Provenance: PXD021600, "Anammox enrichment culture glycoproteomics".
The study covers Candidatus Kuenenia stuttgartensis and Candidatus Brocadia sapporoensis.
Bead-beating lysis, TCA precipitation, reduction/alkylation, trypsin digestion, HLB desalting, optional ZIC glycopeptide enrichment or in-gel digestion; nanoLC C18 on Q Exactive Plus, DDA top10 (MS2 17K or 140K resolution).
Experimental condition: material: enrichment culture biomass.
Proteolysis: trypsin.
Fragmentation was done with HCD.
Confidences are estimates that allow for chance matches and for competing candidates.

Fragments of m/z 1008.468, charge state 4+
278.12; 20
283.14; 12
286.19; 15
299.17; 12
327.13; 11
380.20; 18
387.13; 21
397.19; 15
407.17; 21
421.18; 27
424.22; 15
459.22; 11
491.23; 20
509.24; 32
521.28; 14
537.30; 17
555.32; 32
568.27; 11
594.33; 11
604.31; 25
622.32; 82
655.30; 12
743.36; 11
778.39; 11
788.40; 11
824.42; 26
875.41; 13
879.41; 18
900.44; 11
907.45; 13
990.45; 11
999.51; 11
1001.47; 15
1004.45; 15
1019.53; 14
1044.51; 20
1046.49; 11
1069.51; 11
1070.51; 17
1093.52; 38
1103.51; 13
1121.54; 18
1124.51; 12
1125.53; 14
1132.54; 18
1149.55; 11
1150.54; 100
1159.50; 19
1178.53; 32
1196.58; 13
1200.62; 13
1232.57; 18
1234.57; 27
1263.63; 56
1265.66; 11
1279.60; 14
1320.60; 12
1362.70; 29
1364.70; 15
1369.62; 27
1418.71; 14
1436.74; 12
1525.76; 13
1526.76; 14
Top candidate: EHIELPC[Carbamidomethyl]ELTGIEDFDWEEYYVIGPGDQKEYEK
Match confidence: good, 90%
Modifications: carbamidomethylation on C7; Molecular formula: C182H260N40O62S; Cleavages seen: 14 of 32; Protein: Calcium binding protein (KsCSTR_19040, Q1Q2E2); Location: 36-68; Protein's organism: Kuenenia stuttgartiensis
Fragment matches: internal YY at 327.13; b3 at 380.20; internal PC[Carbamidomethyl]E at 387.13; b4-H2O at 491.23; b4 at 509.24; y4 at 568.27; a5 at 594.33; b5-H2O at 604.31; b5 at 622.32; y6 at 824.42; b7 at 879.41; y15-H2O(2+) at 900.44; b8-H2O at 990.45; y9 at 1093.52; b9-H2O at 1103.51; b9 at 1121.54; y18(2+) at 1124.51; y10-H2O at 1132.54; y10 at 1150.54; y11 at 1263.63; b11 at 1279.60; y12 at 1362.70; y13 at 1525.76; y13+i at 1526.76